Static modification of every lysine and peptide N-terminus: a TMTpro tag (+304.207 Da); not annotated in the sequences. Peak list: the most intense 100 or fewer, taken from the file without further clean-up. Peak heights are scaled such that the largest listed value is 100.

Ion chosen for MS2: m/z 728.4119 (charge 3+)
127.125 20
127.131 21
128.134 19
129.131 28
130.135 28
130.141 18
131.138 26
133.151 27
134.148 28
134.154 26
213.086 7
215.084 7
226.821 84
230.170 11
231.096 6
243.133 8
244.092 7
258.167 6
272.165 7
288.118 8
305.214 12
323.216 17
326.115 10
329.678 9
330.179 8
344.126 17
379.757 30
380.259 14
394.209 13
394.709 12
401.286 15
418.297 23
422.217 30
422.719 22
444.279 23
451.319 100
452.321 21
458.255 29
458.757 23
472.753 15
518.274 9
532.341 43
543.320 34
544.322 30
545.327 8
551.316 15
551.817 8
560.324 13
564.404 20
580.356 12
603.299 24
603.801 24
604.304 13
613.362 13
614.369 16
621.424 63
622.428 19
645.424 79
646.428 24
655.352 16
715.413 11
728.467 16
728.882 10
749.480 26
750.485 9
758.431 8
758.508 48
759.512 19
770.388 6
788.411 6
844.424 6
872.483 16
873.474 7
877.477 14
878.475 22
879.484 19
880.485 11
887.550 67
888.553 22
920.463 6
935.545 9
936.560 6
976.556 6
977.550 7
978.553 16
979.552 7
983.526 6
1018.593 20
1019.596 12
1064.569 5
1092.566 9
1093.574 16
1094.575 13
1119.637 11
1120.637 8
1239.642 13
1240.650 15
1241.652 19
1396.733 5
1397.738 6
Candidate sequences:
- VQIIEMTEGEGAGIK | 0.99
PTMs: only the fixed ones
Elemental formula: C83[13C]14H165N19[15N]4O30S
Calculated monoisotopic mass: 2182.2165 Da
Precursor mass error: -1.2 ppm
Cleavages seen: 11 of 14
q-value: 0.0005
Source protein: Peptide chain release factor 2 (prfB, Q6MMY2)
Residues whose order the peaks leave open: V1-Q2, G9-E10, G11-A12
Peak annotations: tag reporter (127.125), tag reporter (127.131), tag reporter (128.134), tag reporter (129.131), tag reporter (130.135), tag reporter (130.141), tag reporter (131.138), tag reporter (133.151), tag reporter (134.148), tag reporter (134.154), internal GEG (244.092), internal TEG (288.118), whole tag (305.214), y1 (451.319), y1+i (452.321), b2 (532.341), y2 (564.404), y3 (621.424), y3+i (622.428), b3 (645.424), b3+i (646.428), y5 (749.480), y5+i (750.485), b4 (758.508), b4+i (759.512), b5 (887.550), b5+i (888.553), y7 (935.545), b6 (1018.593), b6+i (1019.596), b7 (1119.637), b7+i (1120.637)

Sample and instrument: Taxonomy: Bdellovibrio bacteriovorus HD100. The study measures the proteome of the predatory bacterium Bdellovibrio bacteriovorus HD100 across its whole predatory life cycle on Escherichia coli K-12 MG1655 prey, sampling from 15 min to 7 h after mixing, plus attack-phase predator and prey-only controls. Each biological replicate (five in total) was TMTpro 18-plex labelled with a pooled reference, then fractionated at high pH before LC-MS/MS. Digestion: trypsin. Measurements were performed with Orbitrap Fusion Lumos as the instrument.